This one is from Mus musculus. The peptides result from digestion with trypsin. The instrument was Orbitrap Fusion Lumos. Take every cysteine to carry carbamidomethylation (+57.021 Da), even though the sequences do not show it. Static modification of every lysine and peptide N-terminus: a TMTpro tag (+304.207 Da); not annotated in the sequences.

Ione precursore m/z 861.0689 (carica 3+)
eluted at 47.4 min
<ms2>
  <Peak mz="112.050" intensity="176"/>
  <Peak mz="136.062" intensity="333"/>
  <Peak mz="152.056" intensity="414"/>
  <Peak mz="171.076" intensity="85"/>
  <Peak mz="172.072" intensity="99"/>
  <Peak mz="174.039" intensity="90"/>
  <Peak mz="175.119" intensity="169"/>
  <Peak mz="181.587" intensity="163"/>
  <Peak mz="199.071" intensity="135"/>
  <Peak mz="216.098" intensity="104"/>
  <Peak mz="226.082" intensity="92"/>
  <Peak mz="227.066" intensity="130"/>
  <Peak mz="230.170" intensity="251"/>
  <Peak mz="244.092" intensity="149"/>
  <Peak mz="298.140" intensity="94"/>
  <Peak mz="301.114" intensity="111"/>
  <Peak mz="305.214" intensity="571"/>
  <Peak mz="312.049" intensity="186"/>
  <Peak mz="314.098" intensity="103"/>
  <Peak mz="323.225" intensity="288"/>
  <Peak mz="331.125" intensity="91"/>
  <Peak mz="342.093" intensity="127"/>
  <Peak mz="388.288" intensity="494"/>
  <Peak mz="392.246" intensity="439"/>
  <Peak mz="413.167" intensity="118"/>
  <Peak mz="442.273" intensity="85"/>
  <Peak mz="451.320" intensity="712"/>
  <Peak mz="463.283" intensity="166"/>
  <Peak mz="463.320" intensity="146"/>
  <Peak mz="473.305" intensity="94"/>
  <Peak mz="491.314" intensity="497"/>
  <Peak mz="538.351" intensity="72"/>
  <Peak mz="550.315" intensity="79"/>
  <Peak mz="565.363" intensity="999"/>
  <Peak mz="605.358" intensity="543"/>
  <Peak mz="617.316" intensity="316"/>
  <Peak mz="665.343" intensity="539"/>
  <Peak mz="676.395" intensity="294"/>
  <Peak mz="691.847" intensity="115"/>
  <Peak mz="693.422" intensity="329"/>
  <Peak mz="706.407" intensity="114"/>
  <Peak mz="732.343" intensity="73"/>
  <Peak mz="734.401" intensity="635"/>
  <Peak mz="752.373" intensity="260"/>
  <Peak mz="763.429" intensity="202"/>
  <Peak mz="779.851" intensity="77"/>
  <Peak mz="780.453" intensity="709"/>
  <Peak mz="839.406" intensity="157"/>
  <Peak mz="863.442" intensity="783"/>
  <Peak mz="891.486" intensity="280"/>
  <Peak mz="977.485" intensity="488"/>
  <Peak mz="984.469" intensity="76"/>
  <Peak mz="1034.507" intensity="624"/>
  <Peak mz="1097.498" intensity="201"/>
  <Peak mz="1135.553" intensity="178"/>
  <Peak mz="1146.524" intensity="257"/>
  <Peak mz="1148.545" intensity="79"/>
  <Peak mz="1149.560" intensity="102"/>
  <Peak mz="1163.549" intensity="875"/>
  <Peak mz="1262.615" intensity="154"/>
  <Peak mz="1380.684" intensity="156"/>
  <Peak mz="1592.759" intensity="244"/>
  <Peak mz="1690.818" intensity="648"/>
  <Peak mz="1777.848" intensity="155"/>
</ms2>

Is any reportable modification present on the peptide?
Yes. What should be reported: phosphorylation on S10.

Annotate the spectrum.
451.320 = y1+ +K, 565.363 = y2+ +N, 693.422 = y3+ +Q, 780.453 = y4+ +S, 392.246 = b1+ +S, 491.314 = b2+ +V, 605.358 = b3+ +N, 734.401 = b4+ +E, 863.442 = b5+ +E, 977.485 = b6+ +N, 1034.507 = b7+ +G, 1163.549 = b8+ +E, 1262.615 = b9+ +V, 676.395 = y3-NH3+, 763.429 = y4-NH3+, 891.486 = y5-NH3+, 1135.553 = y7-NH3+, 473.305 = b2-H2O+, 1146.524 = b8-NH3+, 463.320 = a2+, 706.407 = a4+, 172.072 = internal-NG, 216.098 = internal-QS, 226.082 = internal-NE-H2O, 244.092 = internal-NE, 301.114 = internal-ENG, 331.125 = internal-DQS, 305.214 = tag ion

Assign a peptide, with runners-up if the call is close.
- SVNEENGEVS(ph)EDQSQNK - 99%

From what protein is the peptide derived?
Serine/threonine-protein kinase PRP4 homolog (Prp4k, Q61136), residues 24 to 40 (other genes whose proteins hold it: 1).